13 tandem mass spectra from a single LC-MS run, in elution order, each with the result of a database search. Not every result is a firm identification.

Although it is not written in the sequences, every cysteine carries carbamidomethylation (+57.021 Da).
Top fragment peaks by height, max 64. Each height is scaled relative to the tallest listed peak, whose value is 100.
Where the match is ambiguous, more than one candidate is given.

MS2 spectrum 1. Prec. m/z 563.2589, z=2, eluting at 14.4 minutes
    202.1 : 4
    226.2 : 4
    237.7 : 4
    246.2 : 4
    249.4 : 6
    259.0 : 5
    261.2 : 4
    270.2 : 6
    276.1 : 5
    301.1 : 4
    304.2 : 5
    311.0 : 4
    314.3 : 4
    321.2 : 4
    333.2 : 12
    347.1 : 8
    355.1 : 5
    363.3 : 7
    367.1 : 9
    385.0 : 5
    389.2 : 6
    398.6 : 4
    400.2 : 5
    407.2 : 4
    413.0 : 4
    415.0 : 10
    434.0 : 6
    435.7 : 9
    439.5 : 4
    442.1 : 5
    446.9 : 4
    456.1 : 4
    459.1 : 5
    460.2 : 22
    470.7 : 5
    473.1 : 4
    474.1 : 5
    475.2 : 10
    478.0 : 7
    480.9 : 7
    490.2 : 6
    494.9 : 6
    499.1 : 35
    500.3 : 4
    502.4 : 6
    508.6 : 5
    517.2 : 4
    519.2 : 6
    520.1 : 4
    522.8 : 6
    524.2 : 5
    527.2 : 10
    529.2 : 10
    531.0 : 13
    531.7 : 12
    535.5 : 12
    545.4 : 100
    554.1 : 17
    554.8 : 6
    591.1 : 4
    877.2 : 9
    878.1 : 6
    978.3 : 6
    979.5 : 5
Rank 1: M[+15.9949]TGTEDKAEK - very likely
PTMs: oxidation on M1; Calculated monoisotopic mass: 1124.5020 Da; From protein: Iron(3+)-hydroxamate-binding protein FhuD (fhuD, P37580); Organism: Bacillus subtilis; Measured neutral mass: 1124.503 Da
Peaks accounted for: [(259.0, "y2-NH3"), (276.1, "y2"), (347.1, "y3"), (389.2, "b4-H2O"), (407.2, "b4"), (475.2, "y4"), (554.1, "prec-H2O 2+"), (877.2, "y8"), (878.1, "y8 isotope"), (978.3, "y9")]

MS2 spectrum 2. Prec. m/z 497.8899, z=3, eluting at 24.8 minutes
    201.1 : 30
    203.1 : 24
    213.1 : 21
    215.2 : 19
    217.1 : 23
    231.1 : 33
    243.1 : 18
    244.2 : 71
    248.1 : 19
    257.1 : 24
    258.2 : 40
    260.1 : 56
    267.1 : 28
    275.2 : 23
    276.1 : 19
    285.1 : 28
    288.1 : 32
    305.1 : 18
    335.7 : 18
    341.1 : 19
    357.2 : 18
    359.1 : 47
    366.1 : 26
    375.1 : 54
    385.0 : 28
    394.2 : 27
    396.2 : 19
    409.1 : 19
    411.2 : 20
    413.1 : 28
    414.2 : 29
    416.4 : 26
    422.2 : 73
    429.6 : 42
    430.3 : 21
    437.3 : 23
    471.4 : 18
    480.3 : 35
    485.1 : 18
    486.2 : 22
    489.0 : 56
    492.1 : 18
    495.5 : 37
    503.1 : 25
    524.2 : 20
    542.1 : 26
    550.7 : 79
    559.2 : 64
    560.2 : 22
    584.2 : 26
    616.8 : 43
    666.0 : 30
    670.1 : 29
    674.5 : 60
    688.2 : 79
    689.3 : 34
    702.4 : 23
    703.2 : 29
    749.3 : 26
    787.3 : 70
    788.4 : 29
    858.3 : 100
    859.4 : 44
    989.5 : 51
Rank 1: SGDDQMAVEHFQK - near certain
PTMs: none; Calculated monoisotopic mass: 1490.6460 Da; From protein: Response regulator aspartate phosphatase H (rapH, Q59HN8); Organism: Bacillus subtilis; Measured neutral mass: 1490.648 Da
Peaks accounted for: [(260.1, "b3"), (275.2, "y2"), (375.1, "b4"), (394.2, "y6 2+"), (422.2, "y3"), (429.6, "y7 2+"), (485.1, "b5-H2O"), (486.2, "b5-NH3 or y8-H2O 2+"), (492.1, "prec-H2O 3+"), (495.5, "y8 2+"), (503.1, "b5"), (559.2, "y4 or y9 2+"), (616.8, "y10 2+"), (674.5, "y11 2+"), (688.2, "y5"), (689.3, "y5 isotope"), (703.2, "y12 2+"), (787.3, "y6"), (788.4, "y6 isotope"), (858.3, "y7"), (859.4, "y7 isotope"), (989.5, "y8")]

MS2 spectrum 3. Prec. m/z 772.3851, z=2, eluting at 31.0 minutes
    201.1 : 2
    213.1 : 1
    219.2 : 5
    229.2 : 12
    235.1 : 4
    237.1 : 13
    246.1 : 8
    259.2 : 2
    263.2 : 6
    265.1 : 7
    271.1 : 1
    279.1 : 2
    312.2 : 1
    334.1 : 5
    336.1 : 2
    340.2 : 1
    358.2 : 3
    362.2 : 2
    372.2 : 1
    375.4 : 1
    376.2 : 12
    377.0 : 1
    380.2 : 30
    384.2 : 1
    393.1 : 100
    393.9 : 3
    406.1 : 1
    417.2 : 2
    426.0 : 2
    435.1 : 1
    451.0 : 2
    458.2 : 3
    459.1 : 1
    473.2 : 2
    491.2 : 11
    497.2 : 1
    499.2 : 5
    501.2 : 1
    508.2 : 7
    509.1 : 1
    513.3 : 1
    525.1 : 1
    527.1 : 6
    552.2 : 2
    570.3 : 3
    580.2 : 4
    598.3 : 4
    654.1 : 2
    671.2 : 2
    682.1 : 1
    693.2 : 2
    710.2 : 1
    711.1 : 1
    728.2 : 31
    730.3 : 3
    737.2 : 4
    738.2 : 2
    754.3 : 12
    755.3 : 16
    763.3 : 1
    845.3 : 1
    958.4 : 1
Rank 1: EVEEVLYSHPDVK - very likely
PTMs: none; Calculated monoisotopic mass: 1542.7566 Da; From protein: Long-chain-fatty-acid--CoA ligase (lcfB, O07610); Organism: Bacillus subtilis; Measured neutral mass: 1542.756 Da
Peaks accounted for: [(229.2, "b2"), (246.1, "y2"), (358.2, "b3"), (458.2, "y4")]

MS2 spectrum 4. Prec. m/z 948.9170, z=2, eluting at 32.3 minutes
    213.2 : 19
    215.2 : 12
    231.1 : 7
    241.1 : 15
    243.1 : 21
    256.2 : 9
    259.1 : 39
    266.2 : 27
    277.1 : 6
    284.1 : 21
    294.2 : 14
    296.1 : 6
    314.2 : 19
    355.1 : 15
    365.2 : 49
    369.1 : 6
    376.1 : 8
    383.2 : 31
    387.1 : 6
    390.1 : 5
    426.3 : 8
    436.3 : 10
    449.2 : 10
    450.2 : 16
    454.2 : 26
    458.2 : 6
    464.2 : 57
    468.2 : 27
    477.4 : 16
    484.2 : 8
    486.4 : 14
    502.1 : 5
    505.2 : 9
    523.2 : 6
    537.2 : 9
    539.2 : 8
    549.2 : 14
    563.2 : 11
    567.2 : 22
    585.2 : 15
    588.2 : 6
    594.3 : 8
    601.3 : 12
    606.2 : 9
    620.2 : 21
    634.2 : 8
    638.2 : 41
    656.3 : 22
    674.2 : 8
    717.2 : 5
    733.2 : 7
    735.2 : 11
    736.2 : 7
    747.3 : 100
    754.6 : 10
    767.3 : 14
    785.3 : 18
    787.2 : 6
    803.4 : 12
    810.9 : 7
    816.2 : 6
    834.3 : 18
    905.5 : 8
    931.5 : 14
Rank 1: TPDYEEVKGEETELEE - near certain
PTMs: none; Calculated monoisotopic mass: 1895.8160 Da; From protein: Uncharacterized protein YddJ (yddJ, P96647); Organism: Bacillus subtilis; Measured neutral mass: 1895.819 Da
Peaks accounted for: [(259.1, "y2-H2O"), (277.1, "y2"), (296.1, "b3-H2O"), (314.2, "b3"), (390.1, "y3"), (449.2, "a4"), (477.4, "b4"), (588.2, "b5-H2O"), (606.2, "b5"), (620.2, "y5"), (717.2, "b6-H2O"), (735.2, "b6"), (736.2, "b6 isotope"), (816.2, "b7-H2O"), (834.3, "b7")]

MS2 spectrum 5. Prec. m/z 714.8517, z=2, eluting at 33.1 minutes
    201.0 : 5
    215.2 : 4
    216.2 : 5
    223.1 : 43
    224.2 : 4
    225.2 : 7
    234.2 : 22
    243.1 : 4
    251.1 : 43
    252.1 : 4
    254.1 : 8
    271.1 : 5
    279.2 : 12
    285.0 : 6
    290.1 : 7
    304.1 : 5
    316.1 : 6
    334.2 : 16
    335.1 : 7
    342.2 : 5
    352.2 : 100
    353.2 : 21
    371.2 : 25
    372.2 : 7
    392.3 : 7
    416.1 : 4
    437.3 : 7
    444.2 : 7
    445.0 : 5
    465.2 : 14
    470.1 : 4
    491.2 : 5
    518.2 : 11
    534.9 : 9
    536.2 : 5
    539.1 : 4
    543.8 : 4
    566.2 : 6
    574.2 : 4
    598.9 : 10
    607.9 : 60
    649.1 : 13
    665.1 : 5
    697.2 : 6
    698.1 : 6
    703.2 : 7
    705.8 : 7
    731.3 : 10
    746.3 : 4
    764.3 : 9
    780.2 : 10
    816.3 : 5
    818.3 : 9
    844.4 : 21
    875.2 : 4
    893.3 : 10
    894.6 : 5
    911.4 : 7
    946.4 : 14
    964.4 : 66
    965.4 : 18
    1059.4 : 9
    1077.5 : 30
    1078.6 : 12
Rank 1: TIHIAEDMFHSK - near certain
PTMs: none; Calculated monoisotopic mass: 1427.6867 Da; From protein: Anthranilate synthase component 1 (trpE, P03963); Organism: Bacillus subtilis; Measured neutral mass: 1427.689 Da
Peaks accounted for: [(215.2, "b2"), (216.2, "y2-H2O"), (234.2, "y2"), (334.2, "b3-H2O"), (352.2, "b3"), (353.2, "b3 isotope"), (371.2, "y3"), (372.2, "y3 isotope"), (437.3, "a4"), (465.2, "b4"), (518.2, "y4 or b5-H2O"), (536.2, "b5"), (607.9, "y10 2+"), (649.1, "y5"), (665.1, "b6"), (705.8, "prec-H2O 2+"), (746.3, "y6-H2O"), (764.3, "y6"), (780.2, "b7"), (893.3, "y7"), (911.4, "b8"), (946.4, "y8-H2O"), (964.4, "y8"), (965.4, "y8 isotope"), (1059.4, "y9-H2O"), (1077.5, "y9"), (1078.6, "y9 isotope")]

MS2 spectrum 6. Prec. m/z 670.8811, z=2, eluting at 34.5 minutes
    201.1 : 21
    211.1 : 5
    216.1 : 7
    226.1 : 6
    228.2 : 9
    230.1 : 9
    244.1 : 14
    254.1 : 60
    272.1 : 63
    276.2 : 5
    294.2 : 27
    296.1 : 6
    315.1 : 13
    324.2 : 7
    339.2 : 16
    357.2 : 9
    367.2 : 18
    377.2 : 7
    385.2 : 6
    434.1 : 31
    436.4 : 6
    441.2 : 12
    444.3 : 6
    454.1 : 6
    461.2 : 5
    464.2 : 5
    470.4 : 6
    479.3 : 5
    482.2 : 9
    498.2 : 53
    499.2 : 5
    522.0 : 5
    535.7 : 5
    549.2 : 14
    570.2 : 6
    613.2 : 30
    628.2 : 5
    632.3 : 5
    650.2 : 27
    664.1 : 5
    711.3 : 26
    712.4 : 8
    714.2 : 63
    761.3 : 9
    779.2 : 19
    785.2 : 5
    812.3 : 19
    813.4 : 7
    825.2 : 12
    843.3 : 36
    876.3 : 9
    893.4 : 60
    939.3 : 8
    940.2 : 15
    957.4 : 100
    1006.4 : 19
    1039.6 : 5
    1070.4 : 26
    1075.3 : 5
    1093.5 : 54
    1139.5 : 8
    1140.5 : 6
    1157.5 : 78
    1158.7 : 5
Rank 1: LSTGGITPTGPAIR - very likely
PTMs: none; Calculated monoisotopic mass: 1339.7460 Da; From protein: Uncharacterized protein YabS (yabS, P37561); Organism: Bacillus subtilis; Measured neutral mass: 1339.748 Da
Peaks accounted for: [(201.1, "b2"), (711.3, "y7"), (712.4, "y7 isotope"), (812.3, "y8"), (813.4, "y8 isotope"), (1039.6, "y11")]

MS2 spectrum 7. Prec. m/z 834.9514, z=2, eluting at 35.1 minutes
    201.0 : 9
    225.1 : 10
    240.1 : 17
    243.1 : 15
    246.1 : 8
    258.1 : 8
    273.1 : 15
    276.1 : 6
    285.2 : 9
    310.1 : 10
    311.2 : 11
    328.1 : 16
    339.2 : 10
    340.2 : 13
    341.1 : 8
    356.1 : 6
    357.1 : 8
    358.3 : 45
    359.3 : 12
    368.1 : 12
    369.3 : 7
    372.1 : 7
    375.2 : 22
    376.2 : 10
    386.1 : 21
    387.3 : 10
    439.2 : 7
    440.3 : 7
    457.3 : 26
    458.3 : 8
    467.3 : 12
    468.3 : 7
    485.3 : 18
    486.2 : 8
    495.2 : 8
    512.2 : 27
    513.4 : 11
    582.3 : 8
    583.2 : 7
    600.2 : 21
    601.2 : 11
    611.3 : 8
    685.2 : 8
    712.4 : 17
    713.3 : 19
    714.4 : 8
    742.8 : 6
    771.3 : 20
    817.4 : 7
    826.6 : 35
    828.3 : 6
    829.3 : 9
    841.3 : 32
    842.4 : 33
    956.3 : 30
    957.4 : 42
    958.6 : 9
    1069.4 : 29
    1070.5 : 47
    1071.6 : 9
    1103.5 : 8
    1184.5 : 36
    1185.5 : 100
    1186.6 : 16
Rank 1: KGSIVDIDETVHSIR - near certain
PTMs: none; Calculated monoisotopic mass: 1667.8842 Da; From protein: Cell division protein FtsA (ftsA, P28264); Organism: Bacillus subtilis; Measured neutral mass: 1667.888 Da
Peaks accounted for: [(273.1, "b3"), (357.1, "y3-H2O or b7 2+"), (368.1, "b4-H2O"), (375.2, "y3"), (386.1, "b4"), (457.3, "a5"), (467.3, "b5-H2O"), (485.3, "b5"), (495.2, "y4-NH3"), (512.2, "y4"), (582.3, "b6-H2O"), (600.2, "b6"), (601.2, "b6 isotope"), (611.3, "y5"), (712.4, "y6"), (713.3, "b7"), (714.4, "b7 isotope"), (742.8, "y13 2+"), (828.3, "b8"), (841.3, "y7"), (956.3, "y8"), (957.4, "b9"), (958.6, "b9 isotope"), (1069.4, "y9"), (1184.5, "y10")]

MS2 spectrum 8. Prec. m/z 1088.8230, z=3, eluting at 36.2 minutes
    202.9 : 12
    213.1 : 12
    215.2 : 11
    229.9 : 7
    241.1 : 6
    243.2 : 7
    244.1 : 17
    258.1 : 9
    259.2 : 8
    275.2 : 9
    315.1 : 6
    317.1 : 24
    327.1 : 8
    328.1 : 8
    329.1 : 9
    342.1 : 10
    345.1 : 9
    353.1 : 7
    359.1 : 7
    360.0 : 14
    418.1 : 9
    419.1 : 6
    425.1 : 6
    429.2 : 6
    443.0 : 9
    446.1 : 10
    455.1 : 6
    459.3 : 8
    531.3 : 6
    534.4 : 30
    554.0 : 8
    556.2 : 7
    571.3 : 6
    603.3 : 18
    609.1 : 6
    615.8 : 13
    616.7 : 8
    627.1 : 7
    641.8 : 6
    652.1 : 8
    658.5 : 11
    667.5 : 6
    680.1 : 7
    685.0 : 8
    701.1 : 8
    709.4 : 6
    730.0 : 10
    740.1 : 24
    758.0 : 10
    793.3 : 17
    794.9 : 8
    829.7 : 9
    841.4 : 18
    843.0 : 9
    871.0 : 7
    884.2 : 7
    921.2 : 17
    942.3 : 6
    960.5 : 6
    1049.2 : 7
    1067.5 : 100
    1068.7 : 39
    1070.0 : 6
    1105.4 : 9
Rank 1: MANETNDEAEQTEETIEVYPETHGSAIQK - very likely
PTMs: none; Calculated monoisotopic mass: 3263.4412 Da; From protein: Polyketide synthase PksN (pksN, O31782); Organism: Bacillus subtilis; Measured neutral mass: 3263.447 Da
Peaks accounted for: [(202.9, "b2"), (258.1, "y2-NH3"), (275.2, "y2"), (317.1, "b3"), (418.1, "a4"), (429.2, "b4-NH3"), (446.1, "b4"), (459.3, "y4"), (534.4, "y10 2+"), (603.3, "y6"), (615.8, "y11 2+"), (730.0, "y13 2+"), (841.4, "y8"), (1067.5, "y10"), (1105.4, "b10")]

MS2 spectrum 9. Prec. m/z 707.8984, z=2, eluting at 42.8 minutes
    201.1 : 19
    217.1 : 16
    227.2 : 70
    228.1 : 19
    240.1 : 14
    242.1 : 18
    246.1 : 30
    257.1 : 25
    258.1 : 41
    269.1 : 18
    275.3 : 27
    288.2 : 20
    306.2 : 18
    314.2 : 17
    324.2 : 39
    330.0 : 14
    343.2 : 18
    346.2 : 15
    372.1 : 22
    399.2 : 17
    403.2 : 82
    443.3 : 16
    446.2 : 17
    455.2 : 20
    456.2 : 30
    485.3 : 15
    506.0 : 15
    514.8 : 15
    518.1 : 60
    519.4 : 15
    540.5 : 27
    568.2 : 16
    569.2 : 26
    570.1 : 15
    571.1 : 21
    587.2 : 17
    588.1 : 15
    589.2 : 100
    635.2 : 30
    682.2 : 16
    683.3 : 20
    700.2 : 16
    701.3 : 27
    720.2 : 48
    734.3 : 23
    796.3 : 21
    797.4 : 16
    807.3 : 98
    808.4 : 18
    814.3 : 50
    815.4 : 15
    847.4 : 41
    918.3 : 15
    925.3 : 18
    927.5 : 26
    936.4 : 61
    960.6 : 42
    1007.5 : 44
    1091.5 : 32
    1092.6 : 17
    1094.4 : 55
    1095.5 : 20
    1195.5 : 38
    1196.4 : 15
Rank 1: VSHMIIVPSLYR - toss-up or VSHMLIVPSLYR - toss-up
Leucine and isoleucine cannot be told apart here.
Measured neutral mass: 1413.782 Da
Peaks accounted for (top candidate): [(324.2, "b3"), (455.2, "b4"), (568.2, "b5"), (635.2, "y5"), (734.3, "y6"), (847.4, "y7"), (960.6, "y8"), (1091.5, "y9"), (1092.6, "y9 isotope")]

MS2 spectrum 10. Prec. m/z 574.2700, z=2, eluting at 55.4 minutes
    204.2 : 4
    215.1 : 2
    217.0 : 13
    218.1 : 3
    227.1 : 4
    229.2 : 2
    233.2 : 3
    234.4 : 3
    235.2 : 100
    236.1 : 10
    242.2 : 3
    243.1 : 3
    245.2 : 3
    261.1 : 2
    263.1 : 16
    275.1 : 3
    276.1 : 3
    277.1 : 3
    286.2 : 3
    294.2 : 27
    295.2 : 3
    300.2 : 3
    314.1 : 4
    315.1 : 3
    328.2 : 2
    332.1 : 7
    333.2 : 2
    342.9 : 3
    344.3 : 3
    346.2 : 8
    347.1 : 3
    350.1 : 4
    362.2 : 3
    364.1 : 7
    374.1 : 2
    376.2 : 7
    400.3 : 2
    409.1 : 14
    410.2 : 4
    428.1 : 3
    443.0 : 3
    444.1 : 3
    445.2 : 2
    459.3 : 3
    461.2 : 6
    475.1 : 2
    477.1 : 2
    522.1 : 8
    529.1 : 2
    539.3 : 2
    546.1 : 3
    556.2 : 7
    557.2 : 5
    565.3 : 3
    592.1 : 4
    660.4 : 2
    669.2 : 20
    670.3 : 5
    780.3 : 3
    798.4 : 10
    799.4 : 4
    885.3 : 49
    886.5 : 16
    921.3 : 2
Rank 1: DFSEFLDFK - near certain
PTMs: none; Calculated monoisotopic mass: 1146.5233 Da; From protein: ABC transporter permease YtrF (ytrF, O35005); Organism: Bacillus subtilis; Measured neutral mass: 1146.525 Da
Peaks accounted for: [(235.2, "a2"), (263.1, "b2"), (277.1, "y2-NH3"), (294.2, "y2"), (332.1, "b3-H2O"), (350.1, "b3"), (409.1, "y3"), (410.2, "y3 isotope"), (461.2, "b4-H2O"), (522.1, "y4"), (669.2, "y5"), (670.3, "y5 isotope"), (780.3, "y6-H2O"), (798.4, "y6"), (799.4, "y6 isotope"), (885.3, "y7"), (886.5, "y7 isotope")]

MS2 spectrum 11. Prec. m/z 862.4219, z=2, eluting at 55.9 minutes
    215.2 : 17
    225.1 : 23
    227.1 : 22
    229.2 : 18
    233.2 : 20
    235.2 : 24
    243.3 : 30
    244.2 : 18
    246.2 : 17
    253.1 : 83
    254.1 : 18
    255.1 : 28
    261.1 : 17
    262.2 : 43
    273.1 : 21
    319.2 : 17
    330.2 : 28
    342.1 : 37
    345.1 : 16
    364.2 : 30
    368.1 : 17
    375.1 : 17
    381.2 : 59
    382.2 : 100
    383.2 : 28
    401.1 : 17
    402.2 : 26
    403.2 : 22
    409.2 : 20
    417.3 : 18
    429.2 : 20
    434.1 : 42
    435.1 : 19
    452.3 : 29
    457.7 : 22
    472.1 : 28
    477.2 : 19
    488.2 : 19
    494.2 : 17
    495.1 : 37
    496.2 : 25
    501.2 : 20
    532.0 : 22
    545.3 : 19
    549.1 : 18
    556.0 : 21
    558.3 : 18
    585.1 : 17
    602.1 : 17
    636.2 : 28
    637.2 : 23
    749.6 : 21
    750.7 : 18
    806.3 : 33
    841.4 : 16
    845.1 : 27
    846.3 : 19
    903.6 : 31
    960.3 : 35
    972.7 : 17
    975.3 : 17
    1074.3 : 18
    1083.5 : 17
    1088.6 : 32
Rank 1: DHELFGLYISDWTK - near certain
PTMs: none; Calculated monoisotopic mass: 1722.8253 Da; From protein: Plipastatin synthase subunit A (ppsA, P39845); Organism: Bacillus subtilis; Measured neutral mass: 1722.829 Da
Peaks accounted for: [(225.1, "a2"), (235.2, "b2-H2O"), (253.1, "b2"), (364.2, "b3-H2O"), (382.2, "b3"), (383.2, "b3 isotope"), (434.1, "y3"), (477.2, "b4-H2O"), (495.1, "b4"), (549.1, "y4"), (636.2, "y5"), (749.6, "y6"), (975.3, "b8"), (1088.6, "b9")]

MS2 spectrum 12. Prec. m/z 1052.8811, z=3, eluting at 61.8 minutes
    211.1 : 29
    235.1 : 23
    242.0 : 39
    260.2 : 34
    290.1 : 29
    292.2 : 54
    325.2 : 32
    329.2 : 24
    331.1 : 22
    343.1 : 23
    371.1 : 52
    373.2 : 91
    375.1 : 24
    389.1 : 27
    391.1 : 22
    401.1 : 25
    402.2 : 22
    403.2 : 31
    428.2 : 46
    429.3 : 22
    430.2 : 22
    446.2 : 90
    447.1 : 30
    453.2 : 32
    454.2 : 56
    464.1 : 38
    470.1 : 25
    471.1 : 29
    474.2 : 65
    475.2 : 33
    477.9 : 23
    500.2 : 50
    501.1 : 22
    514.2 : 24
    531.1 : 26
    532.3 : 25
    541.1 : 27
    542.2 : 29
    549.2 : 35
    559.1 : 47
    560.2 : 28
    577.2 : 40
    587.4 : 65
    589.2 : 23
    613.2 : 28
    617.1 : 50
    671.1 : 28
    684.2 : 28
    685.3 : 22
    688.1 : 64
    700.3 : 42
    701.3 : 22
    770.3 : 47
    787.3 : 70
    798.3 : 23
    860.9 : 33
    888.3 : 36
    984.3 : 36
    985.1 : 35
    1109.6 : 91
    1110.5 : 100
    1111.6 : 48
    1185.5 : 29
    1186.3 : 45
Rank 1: TASFGIPLCELADWDENKPQALILTPTR - toss-up or TASFGIPLCELANWDENKPQALILTPTR isolated at M+1 - long shot
The fragments do not clearly separate these candidates.
Measured neutral mass: 3155.621 Da
Peaks accounted for (top candidate): [(242.0, "b3-H2O"), (260.2, "b3"), (373.2, "y3"), (389.1, "b4-H2O"), (446.2, "b5-H2O"), (447.1, "b5-H2O isotope"), (464.1, "b5"), (474.2, "y4"), (577.2, "b6"), (587.4, "y5"), (700.3, "y6"), (701.3, "y6 isotope"), (787.3, "b8"), (798.3, "y14 2+"), (860.9, "y22 3+"), (984.3, "y17 2+"), (1109.6, "y10"), (1185.5, "y20 2+")]

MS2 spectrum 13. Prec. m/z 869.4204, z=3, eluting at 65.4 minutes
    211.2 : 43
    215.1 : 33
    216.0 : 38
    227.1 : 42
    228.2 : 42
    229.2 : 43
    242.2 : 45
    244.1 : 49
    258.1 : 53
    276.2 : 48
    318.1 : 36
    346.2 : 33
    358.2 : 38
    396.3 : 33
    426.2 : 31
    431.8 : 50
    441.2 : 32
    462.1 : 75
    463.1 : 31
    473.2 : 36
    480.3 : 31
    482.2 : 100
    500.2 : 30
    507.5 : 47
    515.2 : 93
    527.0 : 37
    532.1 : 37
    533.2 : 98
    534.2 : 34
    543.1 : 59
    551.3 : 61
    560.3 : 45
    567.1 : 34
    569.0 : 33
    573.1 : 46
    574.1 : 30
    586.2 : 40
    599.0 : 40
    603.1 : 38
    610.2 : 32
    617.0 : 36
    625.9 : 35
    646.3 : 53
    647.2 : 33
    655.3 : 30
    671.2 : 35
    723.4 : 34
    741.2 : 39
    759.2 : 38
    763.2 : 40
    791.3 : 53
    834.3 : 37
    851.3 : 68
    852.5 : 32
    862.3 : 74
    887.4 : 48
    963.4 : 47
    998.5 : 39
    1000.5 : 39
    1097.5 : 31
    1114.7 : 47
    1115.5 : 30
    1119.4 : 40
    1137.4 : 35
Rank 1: DVMEGVPEMLDSIQVEATFPDGVK - very likely
PTMs: none; Calculated monoisotopic mass: 2605.2292 Da; From protein: Urease subunit gamma (ureA, P75030); Organism: Bacillus subtilis; Measured neutral mass: 2605.239 Da
Peaks accounted for: [(215.1, "b2"), (318.1, "a3"), (346.2, "b3"), (515.2, "y5"), (532.1, "b5"), (763.2, "y7"), (834.3, "y8"), (963.4, "y9")]

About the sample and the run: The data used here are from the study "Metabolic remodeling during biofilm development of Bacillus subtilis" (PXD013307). The material is from Bacillus subtilis subsp. subtilis NCIB 3610 = ATCC 6051 = DSM 10. Sample details: strain: NCIB 3610; material: pellicle biofilm cells; time: 28 h. Protease: trypsin. How were the ions fragmented? By HCD. Expect fragment mass errors of up to 0.5 m/z.